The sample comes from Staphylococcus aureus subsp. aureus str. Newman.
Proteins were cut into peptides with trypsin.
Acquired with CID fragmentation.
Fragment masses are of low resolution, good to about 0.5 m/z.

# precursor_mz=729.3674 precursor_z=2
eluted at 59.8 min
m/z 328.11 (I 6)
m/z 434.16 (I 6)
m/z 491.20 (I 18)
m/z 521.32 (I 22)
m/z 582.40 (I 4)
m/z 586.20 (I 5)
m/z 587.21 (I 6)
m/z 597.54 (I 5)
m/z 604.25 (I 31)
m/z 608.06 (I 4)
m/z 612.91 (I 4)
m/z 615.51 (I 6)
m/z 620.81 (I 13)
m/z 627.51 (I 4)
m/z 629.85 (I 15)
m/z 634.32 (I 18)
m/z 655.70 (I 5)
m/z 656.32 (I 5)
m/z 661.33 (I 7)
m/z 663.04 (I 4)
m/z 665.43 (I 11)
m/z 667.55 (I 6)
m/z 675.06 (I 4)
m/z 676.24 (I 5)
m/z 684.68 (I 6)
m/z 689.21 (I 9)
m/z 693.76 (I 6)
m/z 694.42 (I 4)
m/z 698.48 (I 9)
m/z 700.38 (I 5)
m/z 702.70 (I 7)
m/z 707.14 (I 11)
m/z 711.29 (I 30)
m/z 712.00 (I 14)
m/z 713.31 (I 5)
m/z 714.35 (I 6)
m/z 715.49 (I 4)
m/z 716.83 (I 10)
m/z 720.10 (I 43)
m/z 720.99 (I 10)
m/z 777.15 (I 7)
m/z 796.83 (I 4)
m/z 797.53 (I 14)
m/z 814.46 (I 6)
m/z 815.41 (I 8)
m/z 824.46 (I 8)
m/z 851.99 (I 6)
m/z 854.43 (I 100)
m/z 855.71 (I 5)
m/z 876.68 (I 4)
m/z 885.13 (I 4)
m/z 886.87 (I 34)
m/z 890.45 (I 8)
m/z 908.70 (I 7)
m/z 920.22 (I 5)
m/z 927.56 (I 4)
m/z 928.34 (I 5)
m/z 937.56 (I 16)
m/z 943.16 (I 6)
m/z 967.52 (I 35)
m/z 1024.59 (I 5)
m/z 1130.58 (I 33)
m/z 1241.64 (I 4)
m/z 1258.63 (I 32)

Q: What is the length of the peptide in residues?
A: Length: 13 residues.

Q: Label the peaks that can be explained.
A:
434.16 → y4
521.32 → y5 +S
634.32 → y6 +L
797.53 → y7 +Y
854.43 → y8 +G
967.52 → y9 +I
1130.58 → y10 +Y
1258.63 → y11 +Q
629.85 → y11²⁺
328.11 → b3 +AQQ
491.20 → b4 +Y
604.25 → b5 +I
661.33 → b6 +G
824.46 → b7 +Y
937.56 → b8 +L
1024.59 → b9 +S
1241.64 → y11-NH3
620.81 → y11-H2O²⁺
587.21 → b5-NH3
720.10 → precursor-H2O²⁺

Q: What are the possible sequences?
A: AQQYIGYLSTGEK (confidence 99%)

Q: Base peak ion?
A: That peak, m/z 854.43, is y8: the last 8 residues (GYLSTGEK), charge 1+.